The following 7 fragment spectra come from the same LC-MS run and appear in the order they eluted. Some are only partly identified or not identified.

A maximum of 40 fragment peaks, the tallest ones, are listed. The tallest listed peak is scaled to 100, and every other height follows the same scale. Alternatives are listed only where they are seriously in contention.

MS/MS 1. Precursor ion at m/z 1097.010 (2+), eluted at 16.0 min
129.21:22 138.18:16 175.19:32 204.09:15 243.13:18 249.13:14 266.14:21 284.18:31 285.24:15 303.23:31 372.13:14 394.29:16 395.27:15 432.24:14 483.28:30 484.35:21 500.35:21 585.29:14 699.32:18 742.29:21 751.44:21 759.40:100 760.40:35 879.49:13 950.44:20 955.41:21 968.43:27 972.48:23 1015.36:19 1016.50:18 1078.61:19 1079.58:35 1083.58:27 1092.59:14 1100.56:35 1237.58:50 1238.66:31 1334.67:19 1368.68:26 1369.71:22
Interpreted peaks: [(175.19, "y1 +R"), (303.23, "y2 +Q"), (432.24, "y3 +E"), (759.40, "y6 +PTE"), (972.48, "y8 +NV"), (1100.56, "y9 +Q"), (1237.58, "y10 +H"), (1368.68, "y11 +M"), (968.43, "y16 2+"), (955.41, "b8"), (1092.59, "b9 +H"), (1334.67, "b11 +QN"), (742.29, "y6-NH3"), (1083.58, "y9-NH3"), (760.40, "y6 isotope"), (1238.66, "y10 isotope"), (1369.71, "y11 isotope")]
Matches:
* KQVDSEHMHQNVPTEEQR picked at isotope +1, secure
PTMs: none | Elemental formula: C89H142N30O33S | Cleavages seen: 10 of 17 | Precursor neutral mass: 2192.005 Da (M+1 peak)

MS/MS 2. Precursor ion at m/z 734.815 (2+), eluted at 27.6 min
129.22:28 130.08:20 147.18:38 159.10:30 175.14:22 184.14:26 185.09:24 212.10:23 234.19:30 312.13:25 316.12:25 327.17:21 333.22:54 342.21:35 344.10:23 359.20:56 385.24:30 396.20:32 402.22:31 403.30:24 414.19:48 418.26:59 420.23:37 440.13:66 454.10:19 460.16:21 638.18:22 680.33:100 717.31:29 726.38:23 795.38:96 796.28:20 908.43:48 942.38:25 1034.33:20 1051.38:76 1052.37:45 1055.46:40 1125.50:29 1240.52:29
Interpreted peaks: [(147.18, "y1 +K"), (234.19, "y2 +S"), (418.26, "y4 +PS"), (942.38, "y9"), (1055.46, "y10 +L"), (414.19, "b3 +EFH"), (1051.38, "b9"), (129.22, "y1-H2O"), (396.20, "b3-H2O"), (1034.33, "b9-NH3"), (1052.37, "b9 isotope")]
Matches:
* EFHLNESGDPSSK + a sodium ion in place of a proton (+21.982 Da) (site open), probable
Precursor neutral mass: 1467.615 Da

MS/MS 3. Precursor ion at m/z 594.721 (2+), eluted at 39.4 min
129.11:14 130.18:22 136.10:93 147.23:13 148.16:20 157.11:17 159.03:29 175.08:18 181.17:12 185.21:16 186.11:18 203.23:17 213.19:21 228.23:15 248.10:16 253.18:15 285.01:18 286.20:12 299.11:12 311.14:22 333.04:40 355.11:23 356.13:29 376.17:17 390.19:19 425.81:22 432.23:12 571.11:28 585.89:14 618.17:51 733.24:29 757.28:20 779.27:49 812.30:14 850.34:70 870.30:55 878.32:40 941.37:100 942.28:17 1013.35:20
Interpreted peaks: -
Matches: no peptide assigned
Precursor neutral mass: 1187.427 Da

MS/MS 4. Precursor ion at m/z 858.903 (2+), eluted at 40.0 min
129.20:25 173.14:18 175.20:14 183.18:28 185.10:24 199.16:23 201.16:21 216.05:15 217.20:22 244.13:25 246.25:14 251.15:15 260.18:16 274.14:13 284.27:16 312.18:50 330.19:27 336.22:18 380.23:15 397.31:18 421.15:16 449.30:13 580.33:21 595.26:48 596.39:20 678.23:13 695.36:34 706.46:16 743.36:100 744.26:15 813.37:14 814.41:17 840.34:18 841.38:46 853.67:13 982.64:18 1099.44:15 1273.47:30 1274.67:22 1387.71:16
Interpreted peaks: [(260.18, "y2 +LK"), (397.31, "y3 +H"), (595.26, "y5 +PT"), (853.67, "y7 +EE"), (982.64, "y8 +E"), (1273.47, "y10 +C[Carbamidomethyl]M"), (201.16, "b2 +IS"), (330.19, "b3 +E"), (129.20, "y1-H2O"), (380.23, "y3-NH3"), (183.18, "b2-H2O"), (312.18, "b3-H2O"), (173.14, "a2"), (706.46, "y6-H2O or a6"), (596.39, "y5 isotope"), (1274.67, "y10 isotope")]
Matches:
* ISEIC[Carbamidomethyl]MEEEPTHLK picked at isotope +1, secure
PTMs: carbamidomethylation on C5 | Elemental formula: C72H118N18O26S2 | Cleavages seen: 8 of 13 | Precursor neutral mass: 1715.791 Da (M+1 peak)

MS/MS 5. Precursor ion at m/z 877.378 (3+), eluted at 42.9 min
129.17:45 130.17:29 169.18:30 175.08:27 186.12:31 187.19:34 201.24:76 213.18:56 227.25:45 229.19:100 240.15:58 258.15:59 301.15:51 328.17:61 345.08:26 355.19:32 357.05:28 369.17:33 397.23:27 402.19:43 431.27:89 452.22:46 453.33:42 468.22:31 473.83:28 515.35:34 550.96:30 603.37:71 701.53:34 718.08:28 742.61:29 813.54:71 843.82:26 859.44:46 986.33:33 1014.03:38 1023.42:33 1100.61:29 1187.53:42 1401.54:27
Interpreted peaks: [(175.08, "y1 +R"), (431.27, "y4 +KGA"), (603.37, "y6 +GD"), (718.08, "y7 +D"), (986.33, "y9 +HM"), (1100.61, "y10 +N"), (550.96, "y10 2+"), (1401.54, "y13 +GED"), (701.53, "y13 2+"), (229.19, "b2 +DL"), (328.17, "b3 +V"), (1014.03, "b19 2+"), (813.54, "b16-H2O 2+"), (201.24, "a2"), (468.22, "y13 3+ or b5-H2O")]
Matches:
* DLVASVPDMQGDGEDNHMDGDKGAR picked at isotope +1, probable
PTMs: none | Elemental formula: C104H165N33O43S2 | Cleavages seen: 9 of 24 | Precursor neutral mass: 2629.112 Da (M+1 peak)

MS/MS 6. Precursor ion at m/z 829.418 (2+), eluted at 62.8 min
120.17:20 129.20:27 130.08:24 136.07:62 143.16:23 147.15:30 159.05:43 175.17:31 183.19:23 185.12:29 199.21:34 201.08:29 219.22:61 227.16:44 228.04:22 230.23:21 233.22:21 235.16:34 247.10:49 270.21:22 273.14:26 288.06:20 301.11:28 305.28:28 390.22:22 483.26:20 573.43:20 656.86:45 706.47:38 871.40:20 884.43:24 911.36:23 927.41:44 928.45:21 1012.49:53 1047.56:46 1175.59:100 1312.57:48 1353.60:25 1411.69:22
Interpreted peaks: [(147.15, "y1 +K"), (305.28, "y3 +GT"), (911.36, "y8"), (1012.49, "y9 +T"), (1175.59, "y10 +Y"), (1312.57, "y11 +H"), (656.86, "y11 2+"), (1411.69, "y12 +V"), (706.47, "y12 2+"), (247.10, "b2 +VF"), (483.26, "b4 +VH"), (1353.60, "b11"), (230.23, "y2-H2O"), (288.06, "y3-NH3"), (219.22, "a2"), (120.17, "F immonium"), (136.07, "Y immonium"), (159.05, "W immonium")]
Matches:
* VFVHYTGWLLDGTK, carrying a sodium ion in place of a proton (+21.982 Da) at an undetermined site, probable
Precursor neutral mass: 1656.821 Da

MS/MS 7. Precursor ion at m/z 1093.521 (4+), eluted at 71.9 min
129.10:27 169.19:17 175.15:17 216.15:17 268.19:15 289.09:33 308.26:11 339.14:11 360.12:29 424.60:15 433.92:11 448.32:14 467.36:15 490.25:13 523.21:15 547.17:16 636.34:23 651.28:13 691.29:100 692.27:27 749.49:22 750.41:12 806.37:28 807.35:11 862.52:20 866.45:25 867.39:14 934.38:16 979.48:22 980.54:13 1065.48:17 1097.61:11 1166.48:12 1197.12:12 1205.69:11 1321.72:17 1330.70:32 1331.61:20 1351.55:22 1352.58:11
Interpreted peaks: [(175.15, "y1 +R"), (448.32, "y3 +C[Carbamidomethyl]L"), (289.09, "y4 2+ +E"), (691.29, "y6 +GG"), (806.37, "y7 +N[Deamidated]"), (934.38, "y8 +Q"), (1065.48, "y9 +M"), (1166.48, "y10 +T"), (1351.55, "y12 +NA"), (1097.61, "y19 2+"), (1197.12, "y21 2+ +AQ"), (1330.70, "y24 2+ +PAV"), (216.15, "b2 +NT"), (651.28, "b6"), (866.45, "b8 +SQ"), (433.92, "b8 2+"), (979.48, "b9 +L"), (490.25, "b9 2+"), (1205.69, "b11 +LI"), (1321.72, "y24-H2O 2+"), (692.27, "y6 isotope"), (807.35, "y7 isotope"), (867.39, "b8 isotope"), (980.54, "b9 isotope"), (1352.58, "y12 isotope")]
Matches:
* NTKPPLSQLLIC[Carbamidomethyl]QAFPAVAQC[Carbamidomethyl]TLHTDDNATMQN[Deamidated]GGEC[Carbamidomethyl]LR, probable
PTMs: carbamidomethylation on C12, carbamidomethylation on C21, deamidation on N33 and carbamidomethylation on C37 | Elemental formula: C183H296N54O62S4 | Cleavages seen: 17 of 38 | Precursor neutral mass: 4370.055 Da

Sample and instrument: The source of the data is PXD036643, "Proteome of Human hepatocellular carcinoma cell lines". Sample origin: Homo sapiens. The sample was digested using trypsin. Spectra were recorded on Q Exactive HF using HCD fragmentation. Expect fragment mass errors of up to 0.5 m/z.